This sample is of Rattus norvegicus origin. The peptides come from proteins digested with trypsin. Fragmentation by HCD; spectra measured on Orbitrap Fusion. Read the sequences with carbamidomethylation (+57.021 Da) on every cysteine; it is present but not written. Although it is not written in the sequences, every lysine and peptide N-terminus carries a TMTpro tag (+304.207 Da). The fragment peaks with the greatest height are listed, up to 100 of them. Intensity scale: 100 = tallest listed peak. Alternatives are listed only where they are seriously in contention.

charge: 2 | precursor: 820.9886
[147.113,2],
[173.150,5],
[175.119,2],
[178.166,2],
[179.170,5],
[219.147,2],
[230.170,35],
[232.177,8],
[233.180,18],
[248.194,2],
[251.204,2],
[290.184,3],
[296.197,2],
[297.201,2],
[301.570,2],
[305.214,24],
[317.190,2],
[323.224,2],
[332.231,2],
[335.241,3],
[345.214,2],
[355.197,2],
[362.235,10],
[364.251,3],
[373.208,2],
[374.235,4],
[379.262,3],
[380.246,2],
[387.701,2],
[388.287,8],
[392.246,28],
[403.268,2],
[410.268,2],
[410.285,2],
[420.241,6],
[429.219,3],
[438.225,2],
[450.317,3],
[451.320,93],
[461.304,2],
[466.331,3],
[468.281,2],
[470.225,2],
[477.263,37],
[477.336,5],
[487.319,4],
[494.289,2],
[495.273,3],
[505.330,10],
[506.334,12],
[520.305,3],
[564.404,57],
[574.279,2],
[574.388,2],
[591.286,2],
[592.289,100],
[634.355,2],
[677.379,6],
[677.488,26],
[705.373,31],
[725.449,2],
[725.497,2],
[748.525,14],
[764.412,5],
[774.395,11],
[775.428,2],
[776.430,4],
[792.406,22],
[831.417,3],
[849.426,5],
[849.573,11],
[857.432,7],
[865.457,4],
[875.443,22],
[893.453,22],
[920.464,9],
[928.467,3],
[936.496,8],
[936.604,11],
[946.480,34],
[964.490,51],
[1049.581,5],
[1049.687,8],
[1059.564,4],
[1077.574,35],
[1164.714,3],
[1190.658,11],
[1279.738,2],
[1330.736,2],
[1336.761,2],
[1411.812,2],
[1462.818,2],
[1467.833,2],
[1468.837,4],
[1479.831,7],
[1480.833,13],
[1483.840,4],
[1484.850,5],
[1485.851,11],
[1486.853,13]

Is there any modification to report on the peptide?
None to report.

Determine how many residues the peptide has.
10 residues long.

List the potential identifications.
GDDLSTAILK
Posterior probability: 0.99

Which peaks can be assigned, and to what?
305.21 tag ion, 362.24 b1+, 373.21 int. LSTA, 451.32 y1+, 477.26 b2+, 564.40 y2+, 574.28 b3-H2O+, 592.29 b3+, 677.38 a4+, 677.49 y3+, 705.37 b4+, 748.53 y4+, 764.41 a5+, 774.40 b5-H2O+, 792.41 b5+, 849.57 y5+, 865.46 a6+, 875.44 b6-H2O+, 893.45 b6+, 936.50 a7+, 936.60 y6+, 946.48 b7-H2O+, 964.49 b7+, 1049.58 a8+, 1049.69 y7+, 1059.56 b8-H2O+, 1077.57 b8+, 1164.71 y8+, 1190.66 b9+, 1279.74 y9+

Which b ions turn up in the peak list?
b1, b2, b3, b4, b5, b6, b7, b8 and b9.

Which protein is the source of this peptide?
Transitional endoplasmic reticulum ATPase (Vcp, P46462), residues 9 to 18.

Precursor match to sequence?
m/z calculated: 820.9894. Resulting error: -0.9 ppm.

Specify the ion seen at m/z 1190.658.
Peak m/z 1190.658 -> b9+: the first 9 residues (GDDLSTAIL), charge 1+.